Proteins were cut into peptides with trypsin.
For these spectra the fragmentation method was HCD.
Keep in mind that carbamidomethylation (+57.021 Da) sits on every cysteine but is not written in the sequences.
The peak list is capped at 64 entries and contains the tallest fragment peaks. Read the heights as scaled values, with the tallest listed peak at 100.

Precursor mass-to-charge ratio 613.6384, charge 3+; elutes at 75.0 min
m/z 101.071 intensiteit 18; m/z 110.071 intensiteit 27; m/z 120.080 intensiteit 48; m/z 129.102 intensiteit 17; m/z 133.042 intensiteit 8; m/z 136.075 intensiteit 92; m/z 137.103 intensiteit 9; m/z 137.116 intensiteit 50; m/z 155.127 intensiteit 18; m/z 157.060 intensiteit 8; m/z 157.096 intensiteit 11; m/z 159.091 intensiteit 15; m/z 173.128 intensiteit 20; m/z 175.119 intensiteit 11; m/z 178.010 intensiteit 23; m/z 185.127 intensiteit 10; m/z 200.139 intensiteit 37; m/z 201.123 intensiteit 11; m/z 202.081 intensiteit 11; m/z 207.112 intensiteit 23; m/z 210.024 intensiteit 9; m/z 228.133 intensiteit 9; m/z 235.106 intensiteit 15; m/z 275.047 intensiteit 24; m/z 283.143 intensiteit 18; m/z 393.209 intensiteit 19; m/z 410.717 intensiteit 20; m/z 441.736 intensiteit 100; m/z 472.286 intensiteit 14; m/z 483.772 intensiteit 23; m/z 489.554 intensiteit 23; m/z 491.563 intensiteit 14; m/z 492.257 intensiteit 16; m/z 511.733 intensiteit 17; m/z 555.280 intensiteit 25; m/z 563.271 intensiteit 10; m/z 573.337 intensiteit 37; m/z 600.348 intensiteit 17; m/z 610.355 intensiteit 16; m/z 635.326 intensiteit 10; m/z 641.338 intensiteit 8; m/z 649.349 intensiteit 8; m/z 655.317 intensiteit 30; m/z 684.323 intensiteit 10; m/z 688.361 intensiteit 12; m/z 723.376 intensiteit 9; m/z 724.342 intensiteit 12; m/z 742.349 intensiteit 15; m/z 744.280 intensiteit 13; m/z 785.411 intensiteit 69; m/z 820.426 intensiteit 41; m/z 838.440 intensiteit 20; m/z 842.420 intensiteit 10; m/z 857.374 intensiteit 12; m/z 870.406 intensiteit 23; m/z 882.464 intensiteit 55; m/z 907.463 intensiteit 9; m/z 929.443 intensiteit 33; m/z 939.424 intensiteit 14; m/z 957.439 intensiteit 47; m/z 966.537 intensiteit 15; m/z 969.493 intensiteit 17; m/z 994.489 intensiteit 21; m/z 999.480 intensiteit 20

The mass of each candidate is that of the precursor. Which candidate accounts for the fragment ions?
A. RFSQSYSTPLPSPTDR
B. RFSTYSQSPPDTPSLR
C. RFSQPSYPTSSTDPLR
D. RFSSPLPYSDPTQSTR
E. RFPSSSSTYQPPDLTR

RFSTYSQSPPDTPSLR, option B.

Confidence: confident
Ions assigned: 101.071 -> Q immonium, 120.080 -> F immonium, 136.075 -> Y immonium, 173.128 -> int(SL-28), 175.119 -> y(1), 201.123 -> int(SL), 207.112 -> int(FS-28), 228.133 -> y(4)-17^2, 235.106 -> int(FS), 393.209 -> y(7)^2, 441.736 -> y(8)^2, 472.286 -> y(4), 492.257 -> b(4), 573.337 -> y(5), 655.317 -> b(5), 688.361 -> y(6), 724.342 -> b(6)-18, 742.349 -> b(6), 785.411 -> y(7), 870.406 -> b(7), 882.464 -> y(8), 929.443 -> a(8), 939.424 -> b(8)-18, 957.439 -> b(8), 969.493 -> y(9)